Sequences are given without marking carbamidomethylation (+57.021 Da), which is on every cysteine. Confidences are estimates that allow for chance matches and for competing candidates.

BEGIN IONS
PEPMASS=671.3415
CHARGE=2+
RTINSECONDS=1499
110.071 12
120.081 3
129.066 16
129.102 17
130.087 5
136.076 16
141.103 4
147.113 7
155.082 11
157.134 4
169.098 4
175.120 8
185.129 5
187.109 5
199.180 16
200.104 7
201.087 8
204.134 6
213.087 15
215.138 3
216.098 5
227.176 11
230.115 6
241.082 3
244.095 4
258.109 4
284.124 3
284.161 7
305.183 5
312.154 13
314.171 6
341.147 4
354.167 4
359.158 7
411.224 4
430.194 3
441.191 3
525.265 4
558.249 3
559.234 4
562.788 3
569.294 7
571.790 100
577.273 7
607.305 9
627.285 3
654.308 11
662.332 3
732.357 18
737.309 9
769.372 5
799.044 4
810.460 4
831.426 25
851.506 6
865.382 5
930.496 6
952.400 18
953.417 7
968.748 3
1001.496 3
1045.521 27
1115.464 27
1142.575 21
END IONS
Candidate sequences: {"GAAPN[+0.9840]VVYTYTGK": "99%"}
Modifications: deamidation on N5
Cleavages seen: 10 of 12
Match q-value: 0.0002
Protein match: Cleavage and polyadenylation specificity factor subunit 6 (CPSF6, Q16630)
Location: 67-79
Organism: Homo sapiens
Measured neutral mass: 1340.668 Da
Order not shown by the fragments: G1-A2, T9-Y10
Fragment assignments:
147.113: y1
204.134: y2
305.183: y3
569.294: y5
732.357: y6
831.426: y7
930.496: y8
1045.521: y9
1142.575: y10
571.790: y10^2
607.305: y11^2
129.066: b2
200.104: b3
129.102: y1-H2O
130.087: y1-NH3
187.109: y2-NH3
562.788: y10-H2O^2
662.332: precursor-H2O^2
141.103: int(AP-CO)
169.098: int(AP)
213.087: int(PN[+0.9840])
284.124: int(APN[+0.9840])
312.154: int(PN[+0.9840]V)
314.171: int(N[+0.9840]VV)
411.224: int(PN[+0.9840]VV)
136.076: Y immonium

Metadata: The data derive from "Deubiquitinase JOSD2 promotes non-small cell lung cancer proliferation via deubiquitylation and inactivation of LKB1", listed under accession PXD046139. Material from Homo sapiens was analysed. Conditions of this sample: material: cell lysate affinity pull-down. The digesting enzyme was trypsin. How were the spectra acquired? On Q Exactive Plus, using HCD.